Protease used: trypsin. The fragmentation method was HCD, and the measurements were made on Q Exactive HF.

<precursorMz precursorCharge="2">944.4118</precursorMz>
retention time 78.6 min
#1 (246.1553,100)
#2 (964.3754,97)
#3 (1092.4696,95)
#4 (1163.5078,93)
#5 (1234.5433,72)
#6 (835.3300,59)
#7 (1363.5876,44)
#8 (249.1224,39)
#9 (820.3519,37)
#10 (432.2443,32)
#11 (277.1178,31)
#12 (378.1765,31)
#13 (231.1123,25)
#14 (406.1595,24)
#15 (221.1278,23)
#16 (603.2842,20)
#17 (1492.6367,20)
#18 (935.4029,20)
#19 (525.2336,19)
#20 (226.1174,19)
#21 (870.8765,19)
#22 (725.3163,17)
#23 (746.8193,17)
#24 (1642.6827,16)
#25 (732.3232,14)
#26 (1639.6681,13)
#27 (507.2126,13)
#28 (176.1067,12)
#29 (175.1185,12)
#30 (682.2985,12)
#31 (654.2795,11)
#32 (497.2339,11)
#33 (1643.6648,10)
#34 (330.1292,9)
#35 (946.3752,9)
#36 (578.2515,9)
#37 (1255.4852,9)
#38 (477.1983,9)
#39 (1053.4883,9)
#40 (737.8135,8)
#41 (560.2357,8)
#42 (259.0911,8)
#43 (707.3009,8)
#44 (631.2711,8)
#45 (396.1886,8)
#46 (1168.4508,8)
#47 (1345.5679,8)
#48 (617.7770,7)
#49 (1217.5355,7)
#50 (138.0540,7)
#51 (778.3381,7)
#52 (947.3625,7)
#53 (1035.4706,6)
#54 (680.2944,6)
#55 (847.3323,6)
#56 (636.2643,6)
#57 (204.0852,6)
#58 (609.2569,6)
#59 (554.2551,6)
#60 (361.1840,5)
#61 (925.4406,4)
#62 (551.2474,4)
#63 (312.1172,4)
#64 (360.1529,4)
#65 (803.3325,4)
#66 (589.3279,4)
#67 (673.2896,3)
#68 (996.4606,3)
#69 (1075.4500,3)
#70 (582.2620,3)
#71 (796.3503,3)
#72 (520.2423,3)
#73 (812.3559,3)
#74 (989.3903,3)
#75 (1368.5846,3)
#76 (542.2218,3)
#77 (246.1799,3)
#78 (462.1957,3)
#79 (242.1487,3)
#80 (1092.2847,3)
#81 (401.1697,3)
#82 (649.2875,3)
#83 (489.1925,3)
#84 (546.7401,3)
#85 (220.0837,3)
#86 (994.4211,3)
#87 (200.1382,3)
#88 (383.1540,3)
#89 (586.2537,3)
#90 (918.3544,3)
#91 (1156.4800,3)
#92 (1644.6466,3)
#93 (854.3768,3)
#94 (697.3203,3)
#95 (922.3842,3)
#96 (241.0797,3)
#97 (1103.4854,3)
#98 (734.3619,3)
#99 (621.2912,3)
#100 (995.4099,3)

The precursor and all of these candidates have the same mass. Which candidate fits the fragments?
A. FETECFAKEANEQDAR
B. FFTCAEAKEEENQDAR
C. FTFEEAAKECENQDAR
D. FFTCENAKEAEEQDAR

Select C (FTFEEAAKECENQDAR). The number of matched b and y ions is 9 for A, 11 for B, 27 for C and 8 for D.

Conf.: 99%
Peak identities: {"175.1185": "y1", "246.1553": "y2", "361.1840": "y3", "603.2842": "y5", "732.3232": "y6", "835.3300": "y7", "964.3754": "y8", "1092.4696": "y9", "546.7401": "y9++", "1163.5078": "y10", "582.2620": "y10++", "1234.5433": "y11", "617.7770": "y11++", "1363.5876": "y12", "682.2985": "y12++", "1492.6367": "y13", "746.8193": "y13++", "820.3519": "y14++", "870.8765": "y15++", "249.1224": "b2", "396.1886": "b3", "525.2336": "b4", "654.2795": "b5", "725.3163": "b6", "796.3503": "b7", "1053.4883": "b9", "1642.6827": "b14", "586.2537": "y5-NH3", "946.3752": "y8-H2O", "1075.4500": "y9-NH3", "609.2569": "y11-NH3++", "1345.5679": "y12-H2O", "673.2896": "y12-H2O++", "737.8135": "y13-H2O++", "231.1123": "b2-H2O", "378.1765": "b3-H2O", "636.2643": "b5-H2O", "707.3009": "b6-H2O", "778.3381": "b7-H2O", "1035.4706": "b9-H2O", "221.1278": "a2", "697.3203": "a6", "935.4029": "p-H2O++", "200.1382": "internal-AK", "241.0797": "internal-EE-H2O", "259.0911": "internal-EE", "277.1178": "internal-FE", "312.1172": "internal-EEA-H2O", "330.1292": "internal-EEA", "406.1595": "internal-FEE", "477.1983": "internal-FEEA"}